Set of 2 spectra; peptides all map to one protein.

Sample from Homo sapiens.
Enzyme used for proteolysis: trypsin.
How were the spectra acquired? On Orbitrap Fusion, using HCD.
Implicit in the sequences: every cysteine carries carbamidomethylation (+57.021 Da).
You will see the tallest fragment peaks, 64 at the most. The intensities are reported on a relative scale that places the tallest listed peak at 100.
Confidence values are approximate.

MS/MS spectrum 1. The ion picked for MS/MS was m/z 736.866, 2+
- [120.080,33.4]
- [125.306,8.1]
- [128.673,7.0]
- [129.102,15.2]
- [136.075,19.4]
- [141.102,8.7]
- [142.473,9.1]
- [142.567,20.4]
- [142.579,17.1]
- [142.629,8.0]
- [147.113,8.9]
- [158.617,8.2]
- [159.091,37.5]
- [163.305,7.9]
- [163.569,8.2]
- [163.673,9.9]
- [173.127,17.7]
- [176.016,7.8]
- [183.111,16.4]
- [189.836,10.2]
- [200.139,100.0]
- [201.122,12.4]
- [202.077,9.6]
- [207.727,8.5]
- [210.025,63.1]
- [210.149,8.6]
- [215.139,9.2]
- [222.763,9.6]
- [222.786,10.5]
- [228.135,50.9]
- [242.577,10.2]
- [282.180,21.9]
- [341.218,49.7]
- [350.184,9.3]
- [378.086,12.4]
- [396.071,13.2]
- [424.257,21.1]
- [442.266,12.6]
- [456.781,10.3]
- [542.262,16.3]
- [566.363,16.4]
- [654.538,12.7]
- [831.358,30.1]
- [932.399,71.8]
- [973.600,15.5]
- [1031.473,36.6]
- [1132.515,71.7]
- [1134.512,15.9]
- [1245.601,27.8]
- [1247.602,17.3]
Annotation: 282.18 is y2 +MK[Label:2H(4)], 542.26 is y4 +EM, 831.36 is y7 +SSD, 932.40 is y8 +T, 1031.47 is y9 +V, 1132.52 is y10 +T, 1245.60 is y11 +L, 228.14 is b2 +NL, 341.22 is b3 +L, 442.27 is b4 +T, 424.26 is b4-H2O, 200.14 is a2, 173.13 is internal TV-CO, 183.11 is internal TV-H2O, 201.12 is internal TV, 215.14 is internal LT
Suggested sequence: NLLTVTSSDEMMK[Label:2H(4)] [99%]

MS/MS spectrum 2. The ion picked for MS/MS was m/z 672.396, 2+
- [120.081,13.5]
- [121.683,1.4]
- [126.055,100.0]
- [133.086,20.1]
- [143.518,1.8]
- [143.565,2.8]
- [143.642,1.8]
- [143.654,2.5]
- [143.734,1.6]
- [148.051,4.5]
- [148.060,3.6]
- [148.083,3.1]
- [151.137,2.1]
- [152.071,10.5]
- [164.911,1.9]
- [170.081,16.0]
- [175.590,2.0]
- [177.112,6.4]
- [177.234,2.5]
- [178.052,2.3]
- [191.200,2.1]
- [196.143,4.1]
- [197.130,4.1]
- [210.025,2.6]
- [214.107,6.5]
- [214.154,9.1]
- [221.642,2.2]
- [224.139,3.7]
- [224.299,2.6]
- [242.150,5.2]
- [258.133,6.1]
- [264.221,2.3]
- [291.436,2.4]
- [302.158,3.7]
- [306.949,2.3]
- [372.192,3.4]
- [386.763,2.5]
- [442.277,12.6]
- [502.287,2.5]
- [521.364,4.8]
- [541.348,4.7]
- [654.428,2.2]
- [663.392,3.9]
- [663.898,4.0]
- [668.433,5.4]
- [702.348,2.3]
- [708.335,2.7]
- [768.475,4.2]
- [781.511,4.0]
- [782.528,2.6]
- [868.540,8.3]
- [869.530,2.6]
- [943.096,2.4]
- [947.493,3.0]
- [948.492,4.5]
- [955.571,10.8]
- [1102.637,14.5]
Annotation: 151.14 is y1 +K[Label:2H(4)], 264.22 is y2 +L, 521.36 is y5 +SGI, 668.43 is y6 +F, 781.51 is y7 +L, 868.54 is y8 +S, 955.57 is y9 +S, 1102.64 is y10 +F, 242.15 is b2 +QL, 224.14 is b2-H2O, 372.19 is b3-NH3, 214.15 is a2, 663.39 is parent-H2O^2, 120.08 is imm F, 663.90 is parent-H2O^2 iso1
Suggested sequence: QLFSSLFSGILK[Label:2H(4)] [99%]

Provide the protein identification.
DNA-dependent protein kinase catalytic subunit (PRKDC, P78527).